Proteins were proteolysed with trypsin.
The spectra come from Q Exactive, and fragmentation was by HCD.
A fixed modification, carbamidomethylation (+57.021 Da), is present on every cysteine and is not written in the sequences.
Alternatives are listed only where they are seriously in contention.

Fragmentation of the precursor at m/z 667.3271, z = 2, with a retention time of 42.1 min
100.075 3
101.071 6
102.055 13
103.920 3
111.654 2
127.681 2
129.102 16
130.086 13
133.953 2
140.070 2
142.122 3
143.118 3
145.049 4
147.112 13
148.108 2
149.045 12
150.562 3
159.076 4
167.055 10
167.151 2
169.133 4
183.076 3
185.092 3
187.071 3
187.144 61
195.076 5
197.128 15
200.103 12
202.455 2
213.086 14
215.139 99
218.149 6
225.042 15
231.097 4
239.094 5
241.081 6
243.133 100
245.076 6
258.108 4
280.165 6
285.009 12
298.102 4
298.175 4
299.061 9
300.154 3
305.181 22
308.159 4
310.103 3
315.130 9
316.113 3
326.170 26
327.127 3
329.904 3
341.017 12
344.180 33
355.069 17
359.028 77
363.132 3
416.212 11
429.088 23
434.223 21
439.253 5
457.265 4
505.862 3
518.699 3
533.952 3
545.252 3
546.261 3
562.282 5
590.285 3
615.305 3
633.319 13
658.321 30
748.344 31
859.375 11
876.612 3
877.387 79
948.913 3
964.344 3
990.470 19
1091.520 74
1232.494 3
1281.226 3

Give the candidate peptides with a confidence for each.
IETIEDAQESAK
Confidence: very strong

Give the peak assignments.
- b2, 243.133
- a2, 215.139
- y8, 877.387
- y10, 1091.520
- b3, 344.180
- y7, 748.344
- parent-H2O++, 658.321
- b3-H2O, 326.170
- y3, 305.181
- y4, 434.223
- y9, 990.470
- y1-H2O, 129.102
- internal ET-H2O, 213.086
- Imm-E, 102.055
- y1-NH3, 130.086
- y6, 633.319
- y1, 147.112
- internal AQ, 200.103
- y4-H2O, 416.212
- y8-H2O, 859.375
- internal DAQ, 315.130
- y2, 218.149
- Imm-Q, 101.071
- internal ED, 245.076
- b4-H2O, 439.253
- y5, 562.282
- internal QE, 258.108
- b4, 457.265
- internal EDA-H2O, 298.102
- y6-H2O++, 308.159
- internal ET, 231.097
- internal SA, 159.076
- y10++, 546.261
- y5-NH3, 545.252
- y6-H2O, 615.305
- internal DA, 187.071
- internal EDA, 316.113

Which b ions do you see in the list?
b2, b3 and b4.

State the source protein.
Ribokinase (Bm18203, A0A5S6PFE9), residues 196 to 207.